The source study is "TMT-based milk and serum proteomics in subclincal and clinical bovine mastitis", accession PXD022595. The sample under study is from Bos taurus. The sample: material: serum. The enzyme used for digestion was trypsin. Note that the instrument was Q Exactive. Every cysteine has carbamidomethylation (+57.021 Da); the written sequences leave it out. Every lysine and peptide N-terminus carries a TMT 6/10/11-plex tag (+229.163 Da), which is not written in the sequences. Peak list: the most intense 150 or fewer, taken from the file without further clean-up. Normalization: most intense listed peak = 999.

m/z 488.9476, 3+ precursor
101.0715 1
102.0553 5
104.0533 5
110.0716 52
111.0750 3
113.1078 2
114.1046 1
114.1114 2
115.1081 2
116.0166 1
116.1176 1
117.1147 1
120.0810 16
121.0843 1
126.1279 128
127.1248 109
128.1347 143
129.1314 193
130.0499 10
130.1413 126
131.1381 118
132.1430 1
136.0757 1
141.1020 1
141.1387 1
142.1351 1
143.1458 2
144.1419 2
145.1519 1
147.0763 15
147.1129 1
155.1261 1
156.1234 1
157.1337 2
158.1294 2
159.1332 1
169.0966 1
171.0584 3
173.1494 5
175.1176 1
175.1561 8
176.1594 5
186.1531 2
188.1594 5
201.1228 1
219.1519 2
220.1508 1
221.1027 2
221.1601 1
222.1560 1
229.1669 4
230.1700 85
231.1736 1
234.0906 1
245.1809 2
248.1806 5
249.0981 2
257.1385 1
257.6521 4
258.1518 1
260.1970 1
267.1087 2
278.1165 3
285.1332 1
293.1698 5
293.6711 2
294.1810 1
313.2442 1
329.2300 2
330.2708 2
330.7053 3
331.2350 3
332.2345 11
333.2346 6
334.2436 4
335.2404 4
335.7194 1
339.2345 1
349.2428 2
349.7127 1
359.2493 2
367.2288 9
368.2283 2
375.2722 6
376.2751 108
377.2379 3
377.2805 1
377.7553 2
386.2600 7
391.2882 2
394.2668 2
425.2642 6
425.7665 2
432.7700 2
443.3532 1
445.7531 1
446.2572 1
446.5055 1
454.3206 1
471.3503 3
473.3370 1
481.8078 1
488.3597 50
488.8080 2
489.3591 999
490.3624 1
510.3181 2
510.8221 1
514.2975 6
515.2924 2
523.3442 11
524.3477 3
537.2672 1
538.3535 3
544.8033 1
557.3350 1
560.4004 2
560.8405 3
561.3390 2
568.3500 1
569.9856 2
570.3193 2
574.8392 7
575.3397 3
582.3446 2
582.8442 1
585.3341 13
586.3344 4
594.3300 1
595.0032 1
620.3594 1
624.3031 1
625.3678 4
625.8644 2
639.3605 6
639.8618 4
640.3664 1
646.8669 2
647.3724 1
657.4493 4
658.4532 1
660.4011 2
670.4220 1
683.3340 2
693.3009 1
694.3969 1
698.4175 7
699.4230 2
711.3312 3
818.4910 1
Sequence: FCSSPPALK
Estimated confidence: 99%
Formula: C61[13C]8H111N13[15N]2O17S | Calculated mass: 1463.8212 Da | Precursor error: -0.2 ppm | Share of listed intensity explained: 42% | Cleavages seen: 8 of 8 | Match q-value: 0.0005 | Source protein: Complement component C7 (C7, Q29RQ1) | Protein's organism: Bos taurus | Measured neutral mass: 1463.821 Da
Fragment matches: 129.13 [reporter], 128.13 [reporter], 126.13 [reporter], 130.14 [reporter], 131.14 [reporter], 127.12 [reporter], 376.28 [y_1], 230.17 [cleaved tag], 120.08 [immonium F], 657.45 [y_4], 471.35 [y_2-H2O], 377.24 [b_1], 711.33 [b_4], 560.40 [y_3], 349.24 [a_1], 359.25 [y_1-NH3], 329.23 [y_4(2+)], 245.18 [y_2(2+)], 377.76 [y_5(2+)], 683.33 [a_4], 537.27 [b_2], 624.30 [b_3], 231.17 [cleaved tag iso1], 377.28 [y_1 iso1], 658.45 [y_4 iso1], 121.08 [immonium F iso1], 132.14 [reporter iso1], 544.80 [y_8(2+)]